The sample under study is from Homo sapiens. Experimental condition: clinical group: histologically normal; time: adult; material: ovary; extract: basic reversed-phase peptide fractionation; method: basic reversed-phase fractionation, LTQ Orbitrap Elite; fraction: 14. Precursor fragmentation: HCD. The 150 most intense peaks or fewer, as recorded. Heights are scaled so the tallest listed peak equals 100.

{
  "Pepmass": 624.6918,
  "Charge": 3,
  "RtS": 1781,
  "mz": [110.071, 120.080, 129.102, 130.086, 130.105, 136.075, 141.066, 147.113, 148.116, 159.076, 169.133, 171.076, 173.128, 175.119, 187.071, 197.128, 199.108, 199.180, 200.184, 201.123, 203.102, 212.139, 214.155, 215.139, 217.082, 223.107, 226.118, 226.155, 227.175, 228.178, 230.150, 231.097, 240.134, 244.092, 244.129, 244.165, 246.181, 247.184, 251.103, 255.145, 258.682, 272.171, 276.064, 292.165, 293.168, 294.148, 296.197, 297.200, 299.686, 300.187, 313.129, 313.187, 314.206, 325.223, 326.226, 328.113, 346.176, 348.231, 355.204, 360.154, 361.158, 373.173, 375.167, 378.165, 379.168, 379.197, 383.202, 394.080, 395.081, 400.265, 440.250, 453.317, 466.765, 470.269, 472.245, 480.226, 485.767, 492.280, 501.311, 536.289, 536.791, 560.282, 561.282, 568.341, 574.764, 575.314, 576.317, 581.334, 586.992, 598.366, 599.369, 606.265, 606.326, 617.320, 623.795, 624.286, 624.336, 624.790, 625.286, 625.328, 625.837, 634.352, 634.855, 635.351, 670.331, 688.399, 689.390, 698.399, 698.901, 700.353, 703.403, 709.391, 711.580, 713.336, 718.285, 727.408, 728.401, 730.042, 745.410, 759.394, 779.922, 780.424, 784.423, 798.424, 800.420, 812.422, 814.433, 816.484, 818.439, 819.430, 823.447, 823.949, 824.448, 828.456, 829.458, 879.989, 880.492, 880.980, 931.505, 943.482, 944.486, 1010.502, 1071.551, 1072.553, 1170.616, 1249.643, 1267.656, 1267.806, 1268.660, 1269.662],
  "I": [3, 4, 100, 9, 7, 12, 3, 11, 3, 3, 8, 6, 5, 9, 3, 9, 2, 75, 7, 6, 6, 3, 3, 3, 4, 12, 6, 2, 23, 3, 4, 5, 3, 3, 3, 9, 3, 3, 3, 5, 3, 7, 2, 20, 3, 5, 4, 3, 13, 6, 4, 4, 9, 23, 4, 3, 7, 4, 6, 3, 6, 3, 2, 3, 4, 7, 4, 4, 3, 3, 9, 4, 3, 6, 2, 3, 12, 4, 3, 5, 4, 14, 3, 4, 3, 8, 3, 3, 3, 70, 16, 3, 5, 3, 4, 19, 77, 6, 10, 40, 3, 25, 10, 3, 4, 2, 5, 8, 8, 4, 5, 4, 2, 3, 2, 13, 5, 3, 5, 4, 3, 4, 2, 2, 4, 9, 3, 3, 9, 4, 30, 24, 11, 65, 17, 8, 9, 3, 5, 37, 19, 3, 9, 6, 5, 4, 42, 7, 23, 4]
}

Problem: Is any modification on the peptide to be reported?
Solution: No.

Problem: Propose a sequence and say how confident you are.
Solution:
#1 ILSYKPVKDTEPTRPK, very high, 99%

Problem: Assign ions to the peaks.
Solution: y1-H2O (129.102) | y1-NH3 (130.086) | y1-H2O M+1 (130.105) | immonium Y (136.075) | y1 (147.113) | y1 M+1 (148.116) | int(PV-CO) (169.133) | int(LS-CO) (173.128) | int(PV) (197.128) | int(PT) (199.108) | a2 (199.180) | a2 M+1 (200.184) | int(LS) (201.123) | int(TE-CO) (203.102) | int(DT) (217.082) | int(SY-CO) (223.107) | y2-H2O (226.155) | b2 (227.175) | b2 M+1 (228.178) | int(TE) (231.097) | int(KD) (244.129) | y2 (244.165) | int(SY) (251.103) | int(YK) (292.165) | int(YK) M+1 (293.168) | b3-H2O (296.197) | y5 2+ (299.686) | y5 2+ M+1 (300.187) | b3 (314.206) | int(KPV) (325.223) | int(KPV) M+1 (326.226) | y6-H2O 2+ (355.204) | int(SYK) (379.197) | y3 (400.265) | int(PVKD) (440.250) | int(KPVK) (453.317) | y8 2+ (472.245) | int(LSYK) (492.280) | y4 (501.311) | y9 2+ (536.289) | y9 2+ M+1 (536.791) | y5-NH3 (581.334) | y15 3+ (586.992) | y5 (598.366) | y5 M+1 (599.369) | y11 2+ (634.352) | y11 2+ M+1 (634.855) | y11 2+ M+2 (635.351) | y12-H2O 2+ (689.390) | y12 2+ (698.399) | y12 2+ M+1 (698.901) | y6-H2O (709.391) | y6 (727.408) | y14 2+ (823.447) | y14 2+ M+1 (823.949) | y14 2+ M+2 (824.448) | y7 (828.456) | y7 M+1 (829.458) | y15 2+ (879.989) | y15 2+ M+1 (880.492) | y8 (943.482) | y8 M+1 (944.486)